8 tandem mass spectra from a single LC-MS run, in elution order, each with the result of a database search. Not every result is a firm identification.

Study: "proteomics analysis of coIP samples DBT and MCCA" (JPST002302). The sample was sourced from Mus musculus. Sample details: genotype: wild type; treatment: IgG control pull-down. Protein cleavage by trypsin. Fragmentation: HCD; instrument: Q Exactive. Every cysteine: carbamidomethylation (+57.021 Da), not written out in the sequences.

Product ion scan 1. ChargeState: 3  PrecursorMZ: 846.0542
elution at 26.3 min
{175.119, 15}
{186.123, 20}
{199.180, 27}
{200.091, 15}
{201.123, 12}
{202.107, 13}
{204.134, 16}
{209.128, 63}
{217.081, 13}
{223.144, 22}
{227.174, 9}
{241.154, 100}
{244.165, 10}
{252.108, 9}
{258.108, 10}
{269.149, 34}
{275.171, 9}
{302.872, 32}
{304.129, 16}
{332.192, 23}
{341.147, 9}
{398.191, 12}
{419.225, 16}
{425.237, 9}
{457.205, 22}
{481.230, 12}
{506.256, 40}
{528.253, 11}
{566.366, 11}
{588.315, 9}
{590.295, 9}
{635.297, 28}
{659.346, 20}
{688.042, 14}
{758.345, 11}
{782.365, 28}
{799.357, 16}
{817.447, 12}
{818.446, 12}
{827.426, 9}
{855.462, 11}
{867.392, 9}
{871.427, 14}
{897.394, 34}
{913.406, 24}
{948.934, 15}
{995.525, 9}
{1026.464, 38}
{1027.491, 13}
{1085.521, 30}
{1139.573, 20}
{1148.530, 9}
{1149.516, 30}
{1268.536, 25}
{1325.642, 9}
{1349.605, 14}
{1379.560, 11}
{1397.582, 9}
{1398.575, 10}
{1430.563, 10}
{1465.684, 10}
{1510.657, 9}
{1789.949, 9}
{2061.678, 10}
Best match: [+26.0157]-EIETYHNLLEGGQEDFESSGAGK (0.90)
Mods: an acetaldehyde adduct on the N-terminus
Precursor mass error: +0.2 ppm
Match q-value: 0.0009
Ion assignments: 241.154 a2, 506.256 y6, 897.394 y9, 269.149 b2, 635.297 y7, 782.365 y8, 199.180 int. LL-CO, 1268.536 y13, 913.406 b7, 332.192 y4, 457.205 b7^2+, 186.123 y2-H2O, 1139.573 b9, 419.225 y5, 204.134 y2, 799.357 b6, 217.081 int. ES, 398.191 b3, 481.230 b4-H2O, 528.253 int. YHNL, 1379.560 y14-H2O, 1398.575 y14 isotope, 258.108 int. QE, 1325.642 b11, 252.108 int. HN, 1510.657 y15, 1397.582 y14, 275.171 y3, 227.174 int. LL

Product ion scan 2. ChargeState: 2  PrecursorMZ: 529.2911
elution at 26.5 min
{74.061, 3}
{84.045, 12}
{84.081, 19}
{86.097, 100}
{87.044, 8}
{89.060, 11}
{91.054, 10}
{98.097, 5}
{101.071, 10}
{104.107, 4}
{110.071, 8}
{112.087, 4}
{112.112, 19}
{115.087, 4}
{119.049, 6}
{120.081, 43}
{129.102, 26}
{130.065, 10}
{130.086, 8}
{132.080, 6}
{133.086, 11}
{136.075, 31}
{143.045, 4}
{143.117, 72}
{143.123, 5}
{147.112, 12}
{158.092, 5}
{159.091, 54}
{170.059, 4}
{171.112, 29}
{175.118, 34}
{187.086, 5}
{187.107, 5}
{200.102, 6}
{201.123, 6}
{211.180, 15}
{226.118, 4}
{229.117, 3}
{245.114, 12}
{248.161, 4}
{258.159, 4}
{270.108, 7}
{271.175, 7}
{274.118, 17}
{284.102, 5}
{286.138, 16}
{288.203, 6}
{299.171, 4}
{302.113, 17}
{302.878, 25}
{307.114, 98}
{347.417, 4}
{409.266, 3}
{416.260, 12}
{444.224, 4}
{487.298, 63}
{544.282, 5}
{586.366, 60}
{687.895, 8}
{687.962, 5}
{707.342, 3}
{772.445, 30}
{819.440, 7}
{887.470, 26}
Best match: GLDWVAQIR (0.75)
Ion assignments: 86.097 Imm-L/I, 143.117 a2, 487.298 y4, 586.366 y5, 159.091 Imm-W, 175.118 y1, 772.445 y6, 171.112 b2, 887.470 y7, 302.113 int. DW, 274.118 int. DW-CO, 286.138 b3, 84.045 Imm-Q-NH3, 416.260 y3, 101.071 Imm-Q, 271.175 y2-NH3, 288.203 y2, 201.123 int. LD-CO, 200.102 int. AQ, 158.092 y1-NH3, 112.087 Imm-R-NH3, 299.171 int. VAQ, 229.117 int. LD

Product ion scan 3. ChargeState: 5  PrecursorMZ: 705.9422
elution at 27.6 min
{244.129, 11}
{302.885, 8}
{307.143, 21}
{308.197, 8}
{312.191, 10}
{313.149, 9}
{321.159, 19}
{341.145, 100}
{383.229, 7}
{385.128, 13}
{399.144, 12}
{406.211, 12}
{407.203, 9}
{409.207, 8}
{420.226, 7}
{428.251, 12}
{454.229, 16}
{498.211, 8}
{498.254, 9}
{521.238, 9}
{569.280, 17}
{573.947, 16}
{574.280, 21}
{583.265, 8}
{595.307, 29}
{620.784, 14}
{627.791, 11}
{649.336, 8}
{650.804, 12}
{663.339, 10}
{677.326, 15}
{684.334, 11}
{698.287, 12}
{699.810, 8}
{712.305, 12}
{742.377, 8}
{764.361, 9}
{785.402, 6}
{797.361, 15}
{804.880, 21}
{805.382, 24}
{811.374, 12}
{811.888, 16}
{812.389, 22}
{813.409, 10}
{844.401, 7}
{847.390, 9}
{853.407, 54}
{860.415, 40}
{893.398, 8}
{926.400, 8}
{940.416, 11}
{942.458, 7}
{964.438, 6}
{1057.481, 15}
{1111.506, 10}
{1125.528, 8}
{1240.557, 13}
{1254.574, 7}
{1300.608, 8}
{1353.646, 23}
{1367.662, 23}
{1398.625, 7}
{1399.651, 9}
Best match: no confident match

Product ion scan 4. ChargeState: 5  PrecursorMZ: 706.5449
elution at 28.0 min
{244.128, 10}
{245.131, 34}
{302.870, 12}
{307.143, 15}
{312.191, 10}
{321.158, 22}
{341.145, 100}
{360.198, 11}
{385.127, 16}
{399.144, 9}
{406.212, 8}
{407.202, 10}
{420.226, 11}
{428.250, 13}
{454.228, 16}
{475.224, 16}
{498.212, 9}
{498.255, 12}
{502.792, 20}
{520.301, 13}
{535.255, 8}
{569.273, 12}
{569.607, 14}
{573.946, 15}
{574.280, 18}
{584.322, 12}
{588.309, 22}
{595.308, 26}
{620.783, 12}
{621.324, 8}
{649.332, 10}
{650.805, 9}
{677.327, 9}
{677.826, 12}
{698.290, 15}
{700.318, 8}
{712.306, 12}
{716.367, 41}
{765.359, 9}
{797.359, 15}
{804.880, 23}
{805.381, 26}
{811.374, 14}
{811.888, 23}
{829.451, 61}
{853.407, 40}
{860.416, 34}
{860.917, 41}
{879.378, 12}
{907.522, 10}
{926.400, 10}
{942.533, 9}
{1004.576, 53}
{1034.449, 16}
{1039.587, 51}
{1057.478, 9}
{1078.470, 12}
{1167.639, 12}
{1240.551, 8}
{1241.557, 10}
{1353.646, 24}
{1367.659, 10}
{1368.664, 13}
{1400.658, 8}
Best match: none found

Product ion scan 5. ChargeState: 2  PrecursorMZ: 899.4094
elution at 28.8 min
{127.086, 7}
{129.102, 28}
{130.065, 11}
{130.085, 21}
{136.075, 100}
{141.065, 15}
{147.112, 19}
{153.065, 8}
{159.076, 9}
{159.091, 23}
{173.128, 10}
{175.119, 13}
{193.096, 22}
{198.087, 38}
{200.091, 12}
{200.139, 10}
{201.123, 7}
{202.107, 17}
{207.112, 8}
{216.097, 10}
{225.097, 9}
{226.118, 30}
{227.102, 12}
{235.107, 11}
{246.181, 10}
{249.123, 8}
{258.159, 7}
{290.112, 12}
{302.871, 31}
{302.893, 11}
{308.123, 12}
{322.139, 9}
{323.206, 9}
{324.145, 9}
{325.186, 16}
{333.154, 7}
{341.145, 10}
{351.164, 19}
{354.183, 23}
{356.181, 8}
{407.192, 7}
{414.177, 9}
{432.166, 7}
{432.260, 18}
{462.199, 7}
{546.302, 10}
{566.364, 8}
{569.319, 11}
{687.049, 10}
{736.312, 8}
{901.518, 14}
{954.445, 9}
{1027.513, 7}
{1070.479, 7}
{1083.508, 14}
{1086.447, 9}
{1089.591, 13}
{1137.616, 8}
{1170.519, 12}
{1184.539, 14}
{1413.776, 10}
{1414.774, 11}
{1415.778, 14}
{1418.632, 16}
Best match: ASGYSFTGYYMHWVK via the M+1 peak (0.99)
Mods: none
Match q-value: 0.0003
Ion assignments: 136.075 Imm-Y, 198.087 b3-H2O, 129.102 y1-H2O, 159.091 Imm-W, 130.085 y1-NH3, 147.112 y1, 432.260 y3, 141.065 b2-H2O, 1083.508 y8, 308.123 int. SGY, 290.112 int. SGY-H2O, 569.319 y4, 216.097 b3, 246.181 y2, 322.139 int. TGY, 159.076 b2, 432.166 int. YMH

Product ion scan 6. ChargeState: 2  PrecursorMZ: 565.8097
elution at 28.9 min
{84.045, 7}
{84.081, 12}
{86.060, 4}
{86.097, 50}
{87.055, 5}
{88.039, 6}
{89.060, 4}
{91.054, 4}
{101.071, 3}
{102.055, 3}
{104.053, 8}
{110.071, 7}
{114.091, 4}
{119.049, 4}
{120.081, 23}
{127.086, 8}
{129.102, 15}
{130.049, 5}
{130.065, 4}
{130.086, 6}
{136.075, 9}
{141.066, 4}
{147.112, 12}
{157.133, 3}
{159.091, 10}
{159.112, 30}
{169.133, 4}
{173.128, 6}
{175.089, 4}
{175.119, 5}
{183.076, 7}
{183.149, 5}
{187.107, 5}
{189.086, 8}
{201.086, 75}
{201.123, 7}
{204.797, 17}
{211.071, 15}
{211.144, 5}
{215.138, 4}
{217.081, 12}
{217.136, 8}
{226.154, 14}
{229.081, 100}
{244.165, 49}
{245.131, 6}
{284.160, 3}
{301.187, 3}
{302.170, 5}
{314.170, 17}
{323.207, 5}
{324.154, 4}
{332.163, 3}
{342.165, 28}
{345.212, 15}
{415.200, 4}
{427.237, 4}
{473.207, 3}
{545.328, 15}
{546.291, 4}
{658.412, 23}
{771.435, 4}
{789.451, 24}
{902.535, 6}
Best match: [+42.0106]-DALMISLTPK (0.75)
Ion assignments: 229.081 b2, 201.086 a2, 86.097 Imm-L/I, 244.165 y2, 342.165 b3, 789.451 y7, 658.412 y6, 314.170 a3, 545.328 y5, 129.102 y1-H2O, 211.071 b2-H2O, 345.212 y3, 226.154 y2-H2O, 84.081 Imm-K-NH3, 147.112 y1, 104.053 Imm-M, 217.136 int. LM-CO, 201.123 int. IS, 245.131 int. LM, 130.086 y1-NH3, 173.128 int. IS-CO, 902.535 y8, 88.039 Imm-D, 130.049 a1, 302.170 int. SLT, 215.138 int. LT, 324.154 b3-H2O, 771.435 y7-H2O, 473.207 b4, 284.160 int. SLT-H2O, 332.163 int. MIS

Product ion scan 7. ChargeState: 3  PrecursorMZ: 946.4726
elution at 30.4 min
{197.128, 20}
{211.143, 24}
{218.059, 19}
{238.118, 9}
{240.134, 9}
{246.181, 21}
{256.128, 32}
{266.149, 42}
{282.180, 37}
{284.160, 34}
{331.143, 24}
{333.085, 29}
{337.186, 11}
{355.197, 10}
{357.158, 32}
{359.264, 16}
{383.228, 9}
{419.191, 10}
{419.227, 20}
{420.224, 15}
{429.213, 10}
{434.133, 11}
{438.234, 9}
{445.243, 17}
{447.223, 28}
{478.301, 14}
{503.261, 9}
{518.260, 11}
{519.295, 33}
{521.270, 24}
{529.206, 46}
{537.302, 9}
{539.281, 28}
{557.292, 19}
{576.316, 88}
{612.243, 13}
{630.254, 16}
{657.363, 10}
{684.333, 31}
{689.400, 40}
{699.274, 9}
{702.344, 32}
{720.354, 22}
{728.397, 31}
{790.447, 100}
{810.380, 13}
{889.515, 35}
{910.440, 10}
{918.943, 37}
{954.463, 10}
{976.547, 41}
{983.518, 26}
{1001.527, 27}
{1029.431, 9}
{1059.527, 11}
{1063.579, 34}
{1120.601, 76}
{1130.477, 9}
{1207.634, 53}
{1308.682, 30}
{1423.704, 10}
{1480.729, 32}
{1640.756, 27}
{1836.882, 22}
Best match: TTAPSVYPLAPVCGDTSGSSVTLGCLVK (0.75)
Ion assignments: 790.447 y7, 576.316 y5, 1120.601 y11, 1207.634 y12, 529.206 int. PVCGD, 266.149 int. PSV-H2O, 976.547 y9, 689.400 y6, 282.180 int. PLA, 918.943 y18^2+, 889.515 y8, 1063.579 y10, 284.160 int. PSV, 519.295 y4, 702.344 b7-H2O, 256.128 b3-H2O, 357.158 int. PVC, 1480.729 y15, 1308.682 y13, 333.085 int. CGD, 447.223 int. PSVY, 539.281 b6-H2O, 1640.756 y16, 1001.527 b10, 983.518 b10-H2O, 331.143 int. LGC, 211.143 int. PL, 1836.882 y18, 720.354 b7, 246.181 y2, 197.128 int. PV, 557.292 b6, 218.059 int. CG, 445.243 int. YPLA, 359.264 y3, 630.254 int. PVCGDT, 478.301 int. PLAPV, 434.133 int. CGDT, 1059.527 y21^2+, 954.463 y19^2+, 355.197 int. APSV, 1423.704 y14, 657.363 int. PSVYPL

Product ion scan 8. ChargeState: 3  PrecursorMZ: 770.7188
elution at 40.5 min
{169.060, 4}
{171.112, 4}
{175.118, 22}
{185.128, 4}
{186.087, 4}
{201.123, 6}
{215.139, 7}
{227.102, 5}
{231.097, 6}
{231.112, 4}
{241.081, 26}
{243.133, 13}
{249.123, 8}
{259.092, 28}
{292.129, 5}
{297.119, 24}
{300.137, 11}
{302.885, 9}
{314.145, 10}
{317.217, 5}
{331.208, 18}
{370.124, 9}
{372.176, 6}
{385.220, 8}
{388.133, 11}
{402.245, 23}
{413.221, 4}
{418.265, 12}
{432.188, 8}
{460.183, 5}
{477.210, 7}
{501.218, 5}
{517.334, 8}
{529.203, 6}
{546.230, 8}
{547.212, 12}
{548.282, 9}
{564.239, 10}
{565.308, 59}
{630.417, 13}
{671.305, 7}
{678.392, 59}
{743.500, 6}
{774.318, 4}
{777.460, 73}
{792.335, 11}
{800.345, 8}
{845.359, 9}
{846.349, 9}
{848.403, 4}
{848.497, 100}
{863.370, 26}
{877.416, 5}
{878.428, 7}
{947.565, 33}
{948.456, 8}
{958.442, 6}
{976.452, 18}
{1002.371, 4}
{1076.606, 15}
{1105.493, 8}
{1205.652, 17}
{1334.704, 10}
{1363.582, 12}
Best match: QGQYSPMAIEEQ[+0.9840]VAVIYAGVR (0.99)
Mods: deamidation on Q12
Precursor mass error: -0.7 ppm
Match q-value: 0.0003
Ion assignments: 848.497 y8, 777.460 y7, 565.308 y5, 678.392 y6, 947.565 y9, 259.092 int. EE, 863.370 b8, 241.081 int. EE-H2O, 297.119 b3-NH3, 402.245 y4, 175.118 y1, 976.452 b9, 331.208 y3, 1205.652 y11, 1076.606 y10, 243.133 int. IE, 547.212 b5-NH3, 1363.582 b12, 388.133 int. EEQ[+0.9840], 300.137 int. PMA, 792.335 b7, 314.145 b3, 564.239 b5, 845.359 b8-H2O, 548.282 y5-NH3, 846.349 b8-NH3, 370.124 int. EEQ[+0.9840]-H2O, 546.230 b5-H2O, 1105.493 b10, 948.456 a9, 385.220 y4-NH3, 477.210 b4, 215.139 int. IE-CO, 671.305 int. PMAIEE, 958.442 b9-H2O, 231.097 int. EE-CO, 372.176 int. IEE, 460.183 b4-NH3, 501.218 int. IEEQ[+0.9840], 292.129 int. QY, 186.087 b2, 185.128 int. AI, 413.221 int. PMAI, 169.060 b2-NH3, 774.318 b7-H2O, 171.112 int. VA